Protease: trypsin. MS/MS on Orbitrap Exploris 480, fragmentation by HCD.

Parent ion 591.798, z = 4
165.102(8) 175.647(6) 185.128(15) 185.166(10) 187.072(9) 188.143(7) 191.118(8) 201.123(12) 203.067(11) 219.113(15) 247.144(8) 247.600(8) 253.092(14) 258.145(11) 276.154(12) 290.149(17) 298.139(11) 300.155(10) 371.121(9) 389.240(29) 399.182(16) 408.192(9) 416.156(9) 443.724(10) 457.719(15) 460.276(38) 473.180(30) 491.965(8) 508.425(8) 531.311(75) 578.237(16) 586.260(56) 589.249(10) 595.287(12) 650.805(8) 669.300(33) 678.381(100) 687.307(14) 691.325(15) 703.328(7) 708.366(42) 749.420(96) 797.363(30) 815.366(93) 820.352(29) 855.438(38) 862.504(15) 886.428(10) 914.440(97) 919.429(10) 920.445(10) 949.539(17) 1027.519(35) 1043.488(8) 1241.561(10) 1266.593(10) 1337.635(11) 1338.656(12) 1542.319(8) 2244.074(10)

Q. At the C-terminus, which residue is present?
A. K = lysine.

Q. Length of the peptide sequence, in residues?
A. Its length is 22 residues.

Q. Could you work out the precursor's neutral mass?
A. It comes to 2363.163 Da, via (m/z − 1.00728) × 4.

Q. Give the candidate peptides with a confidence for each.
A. DHYGITQVIADSDSLAFAALEK, probability 99%

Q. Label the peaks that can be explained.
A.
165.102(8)[unknown] 175.647(6)[unknown] 185.128(15)[internal IA] 185.166(10)[unknown] 187.072(9)[internal AD] 188.143(7)[unknown] 191.118(8)[internal AF-CO] 201.123(12)[internal SL] 203.067(11)[internal DS] 219.113(15)[internal AF] 247.144(8)[unknown] 247.600(8)[unknown] 253.092(14)[b2] 258.145(11)[y2-H2O] 276.154(12)[y2] 290.149(17)[internal AFA] 298.139(11)[unknown] 300.155(10)[internal IAD] 371.121(9)[unknown] 389.240(29)[y3] 399.182(16)[b7-H2O 2+] 408.192(9)[b7 2+] 416.156(9)[b3] 443.724(10)[unknown] 457.719(15)[b8 2+] 460.276(38)[y4] 473.180(30)[b4] 491.965(8)[unknown] 508.425(8)[unknown] 531.311(75)[y5] 578.237(16)[unknown] 586.260(56)[b5] 589.249(10)[unknown] 595.287(12)[unknown] 650.805(8)[b12 2+] 669.300(33)[b6-H2O] 678.381(100)[y6] 687.307(14)[b6] 691.325(15)[unknown] 703.328(7)[unknown] 708.366(42)[unknown] 749.420(96)[y7] 797.363(30)[b7-H2O] 815.366(93)[b7] 820.352(29)[unknown] 855.438(38)[unknown] 862.504(15)[y8] 886.428(10)[unknown] 914.440(97)[b8] 919.429(10)[unknown] 920.445(10)[unknown] 949.539(17)[y9] 1027.519(35)[b9] 1043.488(8)[unknown] 1241.561(10)[unknown] 1266.593(10)[unknown] 1337.635(11)[y13] 1338.656(12)[unknown] 1542.319(8)[unknown] 2244.074(10)[unknown]

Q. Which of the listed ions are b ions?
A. b2, b3, b4, b5, b6, b7, b8, b9 and b12.